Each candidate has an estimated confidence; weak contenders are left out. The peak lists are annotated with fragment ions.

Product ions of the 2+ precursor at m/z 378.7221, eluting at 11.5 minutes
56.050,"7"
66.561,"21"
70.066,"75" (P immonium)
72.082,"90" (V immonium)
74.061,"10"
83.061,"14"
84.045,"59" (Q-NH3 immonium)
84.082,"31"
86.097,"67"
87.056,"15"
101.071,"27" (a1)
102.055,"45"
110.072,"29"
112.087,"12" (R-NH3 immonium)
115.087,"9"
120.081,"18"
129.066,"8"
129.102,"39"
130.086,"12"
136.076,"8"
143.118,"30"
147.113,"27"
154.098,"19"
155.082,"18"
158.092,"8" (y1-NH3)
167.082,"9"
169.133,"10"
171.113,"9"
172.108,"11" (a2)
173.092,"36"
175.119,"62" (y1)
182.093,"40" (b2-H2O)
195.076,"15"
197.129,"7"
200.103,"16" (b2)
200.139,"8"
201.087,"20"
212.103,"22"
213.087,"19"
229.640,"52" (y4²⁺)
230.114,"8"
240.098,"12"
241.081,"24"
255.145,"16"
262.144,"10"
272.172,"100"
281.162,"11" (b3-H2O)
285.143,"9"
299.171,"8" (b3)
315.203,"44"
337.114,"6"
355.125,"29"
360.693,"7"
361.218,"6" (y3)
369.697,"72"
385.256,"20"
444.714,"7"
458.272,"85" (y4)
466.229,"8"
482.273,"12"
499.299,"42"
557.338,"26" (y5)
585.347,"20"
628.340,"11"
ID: QAVPVSR
Certainty: 0.95
Mods: none; Formula: C32H57N11O10; Calculated monoisotopic mass: 755.4290 Da; Matched intensity: 36%; Bonds covered: 4 of 6; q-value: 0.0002; Precursor neutral mass: 755.430 Da; Residues whose order the peaks leave open: Q1-A2, V5-S6

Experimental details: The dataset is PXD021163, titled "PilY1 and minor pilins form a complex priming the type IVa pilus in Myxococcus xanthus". Sample: Myxococcus xanthus DK 1622. For digestion, trypsin was used. Instrument of acquisition: Q Exactive.